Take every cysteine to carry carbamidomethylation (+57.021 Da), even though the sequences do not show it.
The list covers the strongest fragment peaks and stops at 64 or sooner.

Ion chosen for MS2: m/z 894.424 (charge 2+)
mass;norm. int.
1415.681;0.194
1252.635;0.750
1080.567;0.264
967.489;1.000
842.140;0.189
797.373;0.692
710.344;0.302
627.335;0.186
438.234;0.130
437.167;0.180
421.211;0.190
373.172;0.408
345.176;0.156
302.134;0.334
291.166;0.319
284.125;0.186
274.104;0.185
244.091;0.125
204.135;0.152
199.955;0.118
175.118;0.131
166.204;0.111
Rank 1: VSDAYGDIGLSGGSAFSGK - firm, 99%
Chemical formula: C77H118N20O29
Share of listed intensity explained: 74%
Bonds covered: 9 of 18
Organism: Aquifex aeolicus
Neutral mass: 1786.833 Da
Stretches of unproven order: V1-D3, Y5-D7, G9-L10, G12-A15, G18-K19
Peak labels:
y2	204.135
int SDA	274.104
b3-H2O	284.125
y3	291.166
b3	302.134
a4	345.176
b4	373.172
y4-NH3	421.211
int SDAY	437.167
y4	438.234
y8	710.344
y9	797.373
y11	967.489
y12	1080.567
y15	1415.681

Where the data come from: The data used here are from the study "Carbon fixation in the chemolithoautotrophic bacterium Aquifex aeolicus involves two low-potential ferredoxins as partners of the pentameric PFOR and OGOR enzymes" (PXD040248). Sample organism: Aquifex aeolicus. Experimental condition: strain: VF5; material: cells; medium: SME mineral medium with thiosulfate under H2/CO2; time: late exponential phase; extract: total protein extract (5% SDS), S-Trap digestion. Protein digestion was performed with trypsin. Instrument: Q Exactive, HCD.